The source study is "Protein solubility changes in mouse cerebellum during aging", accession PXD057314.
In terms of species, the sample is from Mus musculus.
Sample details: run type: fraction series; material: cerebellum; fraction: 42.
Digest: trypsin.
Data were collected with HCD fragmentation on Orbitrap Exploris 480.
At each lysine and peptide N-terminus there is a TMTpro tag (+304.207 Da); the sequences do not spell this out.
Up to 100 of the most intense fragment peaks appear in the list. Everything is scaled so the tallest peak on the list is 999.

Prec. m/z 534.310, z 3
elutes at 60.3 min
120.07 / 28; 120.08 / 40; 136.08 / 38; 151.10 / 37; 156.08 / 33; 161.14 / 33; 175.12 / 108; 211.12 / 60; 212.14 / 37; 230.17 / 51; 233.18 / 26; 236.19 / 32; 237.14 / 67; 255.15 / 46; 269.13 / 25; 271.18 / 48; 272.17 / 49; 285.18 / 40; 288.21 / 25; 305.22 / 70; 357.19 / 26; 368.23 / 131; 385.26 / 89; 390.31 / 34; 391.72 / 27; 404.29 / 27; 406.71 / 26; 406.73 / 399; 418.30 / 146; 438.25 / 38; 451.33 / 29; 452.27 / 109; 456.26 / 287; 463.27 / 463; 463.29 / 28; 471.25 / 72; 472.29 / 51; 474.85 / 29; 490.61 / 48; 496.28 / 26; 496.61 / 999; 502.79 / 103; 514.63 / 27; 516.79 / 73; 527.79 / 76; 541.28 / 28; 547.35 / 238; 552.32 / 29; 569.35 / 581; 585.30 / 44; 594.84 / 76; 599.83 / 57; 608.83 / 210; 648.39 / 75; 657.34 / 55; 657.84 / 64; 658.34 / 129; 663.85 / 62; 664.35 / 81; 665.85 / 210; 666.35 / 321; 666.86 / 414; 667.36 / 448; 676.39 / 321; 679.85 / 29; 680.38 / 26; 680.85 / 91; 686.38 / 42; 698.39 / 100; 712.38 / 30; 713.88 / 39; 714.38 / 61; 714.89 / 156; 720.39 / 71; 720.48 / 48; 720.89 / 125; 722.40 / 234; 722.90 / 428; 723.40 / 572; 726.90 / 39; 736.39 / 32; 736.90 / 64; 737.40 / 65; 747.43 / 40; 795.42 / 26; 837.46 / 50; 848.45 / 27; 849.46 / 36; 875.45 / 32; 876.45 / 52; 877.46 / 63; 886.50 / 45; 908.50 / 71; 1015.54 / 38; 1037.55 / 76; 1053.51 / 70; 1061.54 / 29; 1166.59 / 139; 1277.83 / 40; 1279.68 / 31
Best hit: LEEAREPSPRL
Confidence: 0.99
PTMs: only the fixed ones
Elemental formula: C63[13C]7H118N18[15N]2O22
Calculated monoisotopic mass: 1599.8905 Da
Intensity explained: 33%
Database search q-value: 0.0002
Protein's organism: Mus musculus
Precursor neutral mass: 1599.908 Da
Order not fixed by the main ion series: R10-L11
Ion assignments: 569.35 = y5 | 463.27 = y8(2+) | 676.39 = b3 | 547.35 = b2 | 608.83 = b8(2+) | 418.30 = b1 | 1166.59 = y10-NH3 | 368.23 = y3-NH3 | 452.27 = b5(2+) | 698.39 = y6 | 385.26 = y3 | 1037.55 = y9-NH3 | 527.79 = y9(2+) | 648.39 = a3 | 516.79 = b6(2+) | 908.50 = y8-NH3 | 305.22 = intact tag | 599.83 = b8-H2O(2+) | 472.29 = y4 | 837.46 = y7-NH3 | 271.18 = y2-NH3 | 886.50 = b5-NH3 | 747.43 = b4 | 285.18 = y5(2+) | 726.90 = b10-NH3(2+) | 1015.54 = b6-NH3 | 438.25 = internal-PSPR | 390.31 = a1 | 552.32 = y5-NH3 | 357.19 = internal-EAR | 680.38 = y6-H2O | 288.21 = y2